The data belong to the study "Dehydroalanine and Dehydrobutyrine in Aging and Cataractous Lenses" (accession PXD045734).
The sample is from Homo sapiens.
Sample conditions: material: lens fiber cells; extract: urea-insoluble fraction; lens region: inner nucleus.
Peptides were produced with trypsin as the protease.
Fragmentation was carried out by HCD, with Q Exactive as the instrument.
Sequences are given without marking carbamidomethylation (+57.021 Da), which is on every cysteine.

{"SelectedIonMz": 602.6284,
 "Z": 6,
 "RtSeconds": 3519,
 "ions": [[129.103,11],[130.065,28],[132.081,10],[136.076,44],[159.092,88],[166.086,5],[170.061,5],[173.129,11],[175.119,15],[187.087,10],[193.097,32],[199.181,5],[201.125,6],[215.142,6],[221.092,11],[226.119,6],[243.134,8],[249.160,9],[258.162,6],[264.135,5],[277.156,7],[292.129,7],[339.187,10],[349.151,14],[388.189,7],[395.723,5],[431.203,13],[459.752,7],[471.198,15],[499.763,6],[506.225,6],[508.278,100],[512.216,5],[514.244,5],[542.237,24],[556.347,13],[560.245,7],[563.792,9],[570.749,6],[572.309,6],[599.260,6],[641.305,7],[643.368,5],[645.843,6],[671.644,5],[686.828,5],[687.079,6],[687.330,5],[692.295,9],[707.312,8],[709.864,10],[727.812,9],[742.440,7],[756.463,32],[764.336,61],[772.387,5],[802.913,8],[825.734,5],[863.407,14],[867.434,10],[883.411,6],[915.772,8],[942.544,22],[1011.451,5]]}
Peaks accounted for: y1+ +R at 175.119 | y6++ at 395.723 | y7++ +Q at 459.752 | y8++ +P at 508.278 | y8+++ at 339.187 | y9++ +Q at 572.309 | y10++ +F at 645.843 | y12++ +GA at 709.864 | y13++ +W at 802.913 | b2+ +GY at 221.092 | b3+ +Q at 349.151 | b4+ +Y at 512.216 | b7+ +LLE at 867.434 | y8-NH3++ at 499.763 | y9-NH3++ at 563.792 | a2+ at 193.097 | internal-SL-CO at 173.129 | internal-SL at 201.125 | internal-QP at 226.119 | internal-LE at 243.134 | internal-YL-CO at 249.160 | internal-YQ-CO at 264.135 | internal-YL at 277.156 | internal-YQ at 292.129 | imm Y at 136.076 | imm W at 159.092
Proposed peptides:
1. GYQYLLEPGDFRHWNEWGAFQPQMQSLRR at M+1 (confidence 55%)
2. GYQYLLEPGDFRHWN[+0.9840]EWGAFQPQMQSLRR (confidence 25%)
The 1 Da shift has two readings: isotope or deamidation.